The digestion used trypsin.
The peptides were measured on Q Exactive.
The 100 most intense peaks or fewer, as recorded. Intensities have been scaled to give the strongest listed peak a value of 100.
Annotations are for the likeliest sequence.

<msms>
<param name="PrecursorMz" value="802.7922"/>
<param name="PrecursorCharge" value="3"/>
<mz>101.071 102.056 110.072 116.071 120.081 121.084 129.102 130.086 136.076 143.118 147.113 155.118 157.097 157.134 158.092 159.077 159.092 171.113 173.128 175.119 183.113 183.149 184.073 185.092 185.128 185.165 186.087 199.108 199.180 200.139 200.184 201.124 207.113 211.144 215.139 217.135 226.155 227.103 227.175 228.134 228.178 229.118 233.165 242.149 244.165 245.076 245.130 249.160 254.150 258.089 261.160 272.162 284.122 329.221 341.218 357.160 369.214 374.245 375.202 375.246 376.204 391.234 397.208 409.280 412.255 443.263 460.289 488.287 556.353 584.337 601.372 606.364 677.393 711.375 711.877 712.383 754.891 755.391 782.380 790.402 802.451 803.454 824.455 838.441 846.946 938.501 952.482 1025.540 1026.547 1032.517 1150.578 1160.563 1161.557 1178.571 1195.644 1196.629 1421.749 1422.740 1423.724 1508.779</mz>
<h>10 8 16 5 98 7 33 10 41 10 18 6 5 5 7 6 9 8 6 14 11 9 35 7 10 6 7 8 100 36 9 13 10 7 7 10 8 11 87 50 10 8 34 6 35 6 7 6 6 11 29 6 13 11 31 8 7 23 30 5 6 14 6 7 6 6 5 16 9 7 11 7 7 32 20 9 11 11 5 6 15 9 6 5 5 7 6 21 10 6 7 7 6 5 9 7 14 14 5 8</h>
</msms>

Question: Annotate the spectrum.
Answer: 147.113 = y1 +K, 244.165 = y2 +P, 391.234 = y3 +F, 606.364 = y5 +SK, 677.393 = y6 +A, 824.455 = y7 +F, 938.501 = y8 +N, 1025.540 = y9 +S, 1195.644 = y11 +GI, 1421.749 = y13 +PE, 711.375 = y13²⁺, 1508.779 = y14 +S, 754.891 = y14²⁺, 790.402 = y15²⁺ +A, 846.946 = y16²⁺ +L, 227.175 = b2 +II, 374.245 = b3 +F, 601.372 = b5 +LN, 129.102 = y1-H2O, 130.086 = y1-NH3, 226.155 = y2-H2O, 838.441 = y16-NH3²⁺, 584.337 = b5-NH3, 199.180 = a2, 143.118 = int. GI-CO, 157.097 = int. SP-CO, 157.134 = int. LA-CO, 159.077 = int. AS, 171.113 = int. GI, 173.128 = int. IS-CO, 183.113 = int. IS-H2O, 185.092 = int. SP, 185.128 = int. LA, 199.108 = int. PE-CO, 200.139 = int. LN-CO, 201.124 = int. IS, 217.135 = int. FP-CO, 227.103 = int. PE, 228.134 = int. LN, 233.165 = int. IF-CO, 245.130 = int. FP, 254.150 = int. LAS-H2O, 261.160 = int. IF, 272.162 = int. LAS, 284.122 = int. PEG, 341.218 = int. LNI, 369.214 = int. LASP, 375.202 = int. FLN, 397.208 = int. PEGI, 412.255 = int. NILA, 488.287 = int. IFLN, 102.056 = imm(E), 120.081 = imm(F), 121.084 = imm(F) M+1, 200.184 = a2 M+1, 228.178 = b2 M+1, 375.246 = b3 M+1, 376.204 = int. FLN M+1, 711.877 = y13²⁺ M+1, 712.383 = y13²⁺ M+2, 755.391 = y14²⁺ M+1, 1026.547 = y9 M+1

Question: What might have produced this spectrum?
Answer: IIFLNILASPEGISNFASKFPK
Confidence in the match: 90%

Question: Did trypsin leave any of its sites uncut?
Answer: n = 1; after K19.